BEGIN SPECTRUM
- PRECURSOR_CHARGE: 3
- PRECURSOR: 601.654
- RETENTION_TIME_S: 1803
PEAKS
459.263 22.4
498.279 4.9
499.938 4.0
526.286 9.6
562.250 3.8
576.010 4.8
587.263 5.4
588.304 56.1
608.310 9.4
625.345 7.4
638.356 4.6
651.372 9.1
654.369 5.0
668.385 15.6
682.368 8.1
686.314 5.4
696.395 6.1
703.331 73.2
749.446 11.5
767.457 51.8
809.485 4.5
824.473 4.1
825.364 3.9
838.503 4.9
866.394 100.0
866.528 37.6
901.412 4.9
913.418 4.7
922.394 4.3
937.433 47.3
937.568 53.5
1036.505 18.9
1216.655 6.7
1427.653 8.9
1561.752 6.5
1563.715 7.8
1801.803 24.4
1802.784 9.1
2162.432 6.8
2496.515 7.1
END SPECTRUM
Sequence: LKPLDTVVAYDEGNLR
Reliability: highly likely, 90%
Modifications: none | Bond coverage: 8 of 15 | Protein's organism: Periconia digitata | Neutral mass: 1801.940 Da
Fragment matches: 459.263 -> y4, 526.286 -> int(PLDTV), 588.304 -> y5, 651.372 -> b6-NH3, 668.385 -> b6, 686.314 -> y6-NH3, 703.331 -> y6, 749.446 -> b7-H2O, 767.457 -> b7, 866.394 -> y7, 866.528 -> b8, 937.433 -> y8, 937.568 -> b9, 1036.505 -> y9, 1561.752 -> y14

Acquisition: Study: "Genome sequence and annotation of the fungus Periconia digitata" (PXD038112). Source species: Periconia digitata. Protein cleavage by trypsin. MS used: timsTOF Pro.